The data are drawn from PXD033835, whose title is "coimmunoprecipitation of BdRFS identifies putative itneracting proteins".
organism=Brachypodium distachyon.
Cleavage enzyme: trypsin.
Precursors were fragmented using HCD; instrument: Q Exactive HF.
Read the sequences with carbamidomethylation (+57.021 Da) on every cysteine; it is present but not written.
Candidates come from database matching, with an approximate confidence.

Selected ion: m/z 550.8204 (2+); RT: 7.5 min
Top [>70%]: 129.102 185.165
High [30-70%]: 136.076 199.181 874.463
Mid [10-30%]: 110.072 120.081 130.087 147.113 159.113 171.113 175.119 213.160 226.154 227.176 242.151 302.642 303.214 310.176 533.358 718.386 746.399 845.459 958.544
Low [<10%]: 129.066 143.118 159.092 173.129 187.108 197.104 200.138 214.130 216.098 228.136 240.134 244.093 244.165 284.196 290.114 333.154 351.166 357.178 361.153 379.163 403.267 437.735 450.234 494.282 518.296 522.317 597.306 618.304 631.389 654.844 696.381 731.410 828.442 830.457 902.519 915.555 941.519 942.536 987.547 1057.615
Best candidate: LLGADIDQKK (99%)
Modifications: none | Chemical formula: C48H85N13O16 | Mass error: +2.3 ppm | Backbone bonds with an ion: 8 of 9 | Species: Brachypodium distachyon
Peak labels: 129.10 -> y1-H2O+, 130.09 -> y1-NH3+, 147.11 -> y1+, 199.18 -> a2+, 227.18 -> b2+, 242.15 -> int LGA, 244.09 -> int GAD, 284.20 -> b3+, 357.18 -> int IDQ, 403.27 -> y3+, 437.74 -> y8++, 494.28 -> y9++, 518.30 -> y4+, 631.39 -> y5+, 746.40 -> y6+, 874.46 -> y8+, 987.55 -> y9+